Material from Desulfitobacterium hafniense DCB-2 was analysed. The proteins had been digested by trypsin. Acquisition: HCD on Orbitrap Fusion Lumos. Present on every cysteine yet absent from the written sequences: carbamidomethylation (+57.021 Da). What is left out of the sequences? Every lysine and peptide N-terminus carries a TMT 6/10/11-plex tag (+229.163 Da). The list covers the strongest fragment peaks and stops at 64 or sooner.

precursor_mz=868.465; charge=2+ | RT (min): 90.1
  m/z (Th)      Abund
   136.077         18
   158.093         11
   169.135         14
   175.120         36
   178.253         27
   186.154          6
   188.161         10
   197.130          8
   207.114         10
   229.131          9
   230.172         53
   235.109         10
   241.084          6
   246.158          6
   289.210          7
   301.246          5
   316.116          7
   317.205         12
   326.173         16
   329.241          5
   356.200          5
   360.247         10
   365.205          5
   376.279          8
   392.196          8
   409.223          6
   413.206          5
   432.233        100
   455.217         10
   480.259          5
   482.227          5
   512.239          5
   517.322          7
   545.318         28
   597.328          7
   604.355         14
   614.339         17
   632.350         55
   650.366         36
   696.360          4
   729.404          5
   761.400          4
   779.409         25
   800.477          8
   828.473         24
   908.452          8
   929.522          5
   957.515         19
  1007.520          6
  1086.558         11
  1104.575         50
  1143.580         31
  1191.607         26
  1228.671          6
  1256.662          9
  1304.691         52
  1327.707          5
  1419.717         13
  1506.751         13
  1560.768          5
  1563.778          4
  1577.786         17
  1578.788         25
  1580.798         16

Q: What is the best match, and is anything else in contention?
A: SDLSPVEEGLAYAR - almost certain, 99%

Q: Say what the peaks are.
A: 432.233 is b2, 632.350 is b4, 230.172 is cleaved tag, 1304.691 is y12, 1104.575 is y10, 175.120 is y1, 650.366 is y6, 1143.580 is b9, 545.318 is b3, 1191.607 is y11, 779.409 is y7, 828.473 is b6, 957.515 is b7, 136.077 is imm(Y), 614.339 is b4-H2O, 326.173 is internal PVE, 604.355 is a4, 169.135 is internal PV-CO, 1419.717 is y13, 317.205 is b1, 158.093 is y1-NH3, 1086.558 is b8, 235.109 is internal AY, 455.217 is internal PVEE, 207.114 is internal AY-CO, 229.131 is y2-NH3, 1256.662 is b10, 392.196 is y3-NH3, 197.130 is internal PV, 908.452 is y8, 800.477 is a6, 289.210 is a1, 517.322 is a3, 316.116 is internal EEG, 246.158 is y2, 1007.520 is y9, 409.223 is y3, 1228.671 is a10, 1327.707 is b11, 480.259 is y4, 729.404 is b5, 512.239 is internal PVEEG, 413.206 is internal DLSP, 929.522 is a7, 761.400 is y7-H2O